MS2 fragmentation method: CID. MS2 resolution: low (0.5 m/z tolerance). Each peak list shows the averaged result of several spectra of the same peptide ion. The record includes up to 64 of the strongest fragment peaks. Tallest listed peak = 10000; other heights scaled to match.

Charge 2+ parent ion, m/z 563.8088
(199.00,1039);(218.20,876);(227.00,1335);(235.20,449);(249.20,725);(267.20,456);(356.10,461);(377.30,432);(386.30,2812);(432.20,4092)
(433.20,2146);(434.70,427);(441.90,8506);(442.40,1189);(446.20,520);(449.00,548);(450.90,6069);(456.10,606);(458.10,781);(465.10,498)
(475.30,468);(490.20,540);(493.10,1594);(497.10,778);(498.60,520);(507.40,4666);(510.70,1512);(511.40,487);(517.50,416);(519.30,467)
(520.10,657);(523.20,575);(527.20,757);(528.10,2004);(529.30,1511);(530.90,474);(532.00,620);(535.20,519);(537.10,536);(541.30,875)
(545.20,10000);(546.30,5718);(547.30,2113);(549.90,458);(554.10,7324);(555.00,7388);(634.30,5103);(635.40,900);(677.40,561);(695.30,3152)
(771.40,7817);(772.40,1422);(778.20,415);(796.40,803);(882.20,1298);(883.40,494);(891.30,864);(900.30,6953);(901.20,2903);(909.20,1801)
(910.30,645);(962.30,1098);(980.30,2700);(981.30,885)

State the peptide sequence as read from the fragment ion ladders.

The precursor at m/z 563.8088 with charge 2+ has a neutral mass of 1125.603 Da.

The y series is read from the C-terminus and starts from water plus a proton (19.018):
y2 218.20: +199.18 = maybe A + K/Q; order not shown
y4 432.20: +214.00 = maybe D + V, or L/I + T; order not shown
y6 634.30: +202.10 = maybe A + M, or C + V, or D + S, or T + T; order not shown
y7 771.40: +137.10 = H
y8 900.30: +128.90 = E
From the last y ion to the intact peptide (MH+): 226.31 = maybe E + P, or L/I + L/I; order not shown

b series | from N-terminus | start H+ (1.007):
b2 227.00: +225.99 = maybe E + P, or L/I + L/I; order not shown
b3 356.10: +129.10 = E
b4 493.10: +137.00 = H
b6 695.30: +202.20 = maybe A + M, or C + V, or D + S, or T + T; order not shown
b7 796.40: +101.10 = T
b8 909.20: +112.80 = L/I
b9 980.30: +71.10 = A
The gap from the last b ion to the whole peptide (MH+, less water) is 128.30, which corresponds to K/Q

These singly charged ions give only part of the sequence: (225.99 Da)EH(202.20 Da)TLA(K/Q). Any L could be I.

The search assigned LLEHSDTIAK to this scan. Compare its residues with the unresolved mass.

- LL: calculated 226.168, observed 225.99
- SD: calculated 202.059, observed 202.20
Peptide mass: 1125.603 Da (calculated).

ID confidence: confident
Annotated peaks: a2 at 199.00 | y2 at 218.20 | b2 at 227.00 | b3 at 356.10 | y7++ at 386.30 | y4 at 432.20 | y8++ at 450.90 | a4 at 465.10 | b4-H2O at 475.30 | b4 at 493.10 | y9++ at 507.40 | prec-H2O++ at 555.00 | y6 at 634.30 | y6 isotope at 635.40 | b6 at 695.30 | y7 at 771.40 | y7 isotope at 772.40 | b7-H2O at 778.20 | b7 at 796.40 | b8-H2O at 891.30 | y8 at 900.30 | y8 isotope at 901.20 | b8 at 909.20 | b8 isotope at 910.30 | b9-H2O at 962.30 | b9 at 980.30 | b9 isotope at 981.30